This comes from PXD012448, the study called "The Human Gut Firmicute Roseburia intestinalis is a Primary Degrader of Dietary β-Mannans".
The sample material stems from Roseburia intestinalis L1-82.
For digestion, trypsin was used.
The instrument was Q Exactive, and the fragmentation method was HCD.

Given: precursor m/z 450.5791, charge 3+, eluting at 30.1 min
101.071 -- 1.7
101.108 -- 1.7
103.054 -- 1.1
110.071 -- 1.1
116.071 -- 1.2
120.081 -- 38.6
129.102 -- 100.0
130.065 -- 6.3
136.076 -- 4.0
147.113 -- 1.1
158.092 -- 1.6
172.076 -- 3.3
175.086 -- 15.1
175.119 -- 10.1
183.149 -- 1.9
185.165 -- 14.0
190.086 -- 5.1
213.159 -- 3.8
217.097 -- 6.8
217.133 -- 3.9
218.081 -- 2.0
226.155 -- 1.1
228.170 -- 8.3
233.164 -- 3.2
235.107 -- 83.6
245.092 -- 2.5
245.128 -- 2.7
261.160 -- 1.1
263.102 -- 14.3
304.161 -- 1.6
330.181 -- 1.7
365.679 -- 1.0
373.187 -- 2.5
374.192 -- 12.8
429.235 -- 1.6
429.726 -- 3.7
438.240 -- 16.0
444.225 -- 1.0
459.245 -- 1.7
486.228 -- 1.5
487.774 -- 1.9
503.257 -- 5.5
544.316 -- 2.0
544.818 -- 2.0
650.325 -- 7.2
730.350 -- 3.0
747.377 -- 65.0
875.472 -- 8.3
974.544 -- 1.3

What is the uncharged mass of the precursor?
Take the m/z, subtract 1.00728, multiply what remains by 3, and you get 1348.715 Da.

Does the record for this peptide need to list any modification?
The answer is no.

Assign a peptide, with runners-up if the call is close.
- DFIVKPFQAER: 99%

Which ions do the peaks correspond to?
235.107 (a2), 747.377 (y6), 120.081 (imm F), 438.240 (y7 2+), 263.102 (b2), 185.165 (internal-IV-CO), 374.192 (y6 2+), 175.119 (y1), 228.170 (internal-VK), 875.472 (y7), 650.325 (y5), 503.257 (y4), 217.133 (internal-PF-CO), 213.159 (internal-IV), 429.726 (y7-NH3 2+), 233.164 (internal-FI-CO), 730.350 (y6-NH3), 245.128 (internal-PF), 373.187 (internal-PFQ), 245.092 (b2-H2O), 544.818 (y9 2+ isotope), 544.316 (y9 2+), 487.774 (y8 2+), 101.108 (imm K), 101.071 (imm Q), 304.161 (y2), 158.092 (y1-NH3), 429.235 (y7-H2O 2+), 486.228 (y4-NH3), 974.544 (y8), 226.155 (internal-KP), 261.160 (internal-FI), 444.225 (internal-PFQA), 365.679 (y6-NH3 2+)

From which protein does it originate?
Stage 0 sporulation protein A homolog (cheY_2, C7GBU6), residues 99 to 109.

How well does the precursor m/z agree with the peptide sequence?
With a calculated m/z of 450.5786, the error comes to +1.1 ppm.

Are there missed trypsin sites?
No, none.